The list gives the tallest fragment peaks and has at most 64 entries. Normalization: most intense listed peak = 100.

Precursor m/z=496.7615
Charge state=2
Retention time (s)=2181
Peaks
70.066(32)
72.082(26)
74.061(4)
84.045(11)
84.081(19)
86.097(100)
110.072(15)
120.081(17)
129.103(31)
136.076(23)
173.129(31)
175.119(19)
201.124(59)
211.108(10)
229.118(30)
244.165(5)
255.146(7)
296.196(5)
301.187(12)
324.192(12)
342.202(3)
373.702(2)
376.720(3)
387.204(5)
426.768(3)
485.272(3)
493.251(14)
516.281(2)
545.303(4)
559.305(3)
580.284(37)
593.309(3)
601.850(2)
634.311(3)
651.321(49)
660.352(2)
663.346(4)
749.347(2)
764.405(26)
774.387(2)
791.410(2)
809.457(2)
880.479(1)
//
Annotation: 72.08 = V immonium, 84.05 = E-H2O immonium, 86.10 = L/I immonium, 120.08 = F immonium, 175.12 = y(1), 201.12 = a(2), 211.11 = b(2)-H2O, 229.12 = b(2), 324.19 = b(3)-H2O, 342.20 = b(3), 373.70 = y(7)-H2O++, 493.25 = y(4), 580.28 = y(5), 651.32 = y(6), 764.41 = y(7)
Call: EVIASGNFR, confident
Modified residues: none
Formula: C43H69N13O14
Mass error: -0.2 ppm
Backbone bonds with an ion: 5 of 8
Protein: F-box only protein 5 (Fbxo5, Q7TSG3)
Protein's organism: Mus musculus
Measured neutral mass: 991.508 Da
Residues the ladder does not order: E1-V2, G6-F8

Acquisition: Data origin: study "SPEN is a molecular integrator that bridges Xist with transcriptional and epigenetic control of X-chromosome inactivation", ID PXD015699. The sample analysed here came from Mus musculus. Conditions of this sample: material: nuclear extract; extract: GFP-trap immunoprecipitate. The enzyme used for digestion was trypsin. MS/MS on Q Exactive HF-X, fragmentation by HCD.